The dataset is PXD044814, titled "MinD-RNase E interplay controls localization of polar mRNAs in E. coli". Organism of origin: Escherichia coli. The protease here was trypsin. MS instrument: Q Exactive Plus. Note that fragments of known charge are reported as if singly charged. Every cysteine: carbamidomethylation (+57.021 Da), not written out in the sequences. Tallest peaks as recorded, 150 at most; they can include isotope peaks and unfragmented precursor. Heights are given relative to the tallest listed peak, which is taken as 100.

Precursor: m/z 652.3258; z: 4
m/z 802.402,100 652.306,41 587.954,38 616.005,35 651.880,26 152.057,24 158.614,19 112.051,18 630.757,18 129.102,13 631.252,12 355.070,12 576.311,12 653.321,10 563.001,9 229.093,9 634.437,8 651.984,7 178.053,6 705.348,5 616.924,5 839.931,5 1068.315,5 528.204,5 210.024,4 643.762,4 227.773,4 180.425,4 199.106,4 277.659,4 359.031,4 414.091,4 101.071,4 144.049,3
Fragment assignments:
mz,ion
802.402,y7+
576.311,y5+
229.093,b2+
705.348,y6+
101.071,Imm-Q
Ranking:
1. NNGSEVQSLDPHKIEGVPESNISR, 0.60
2. something unlisted, 0.40
Measured neutral mass: 2605.274 Da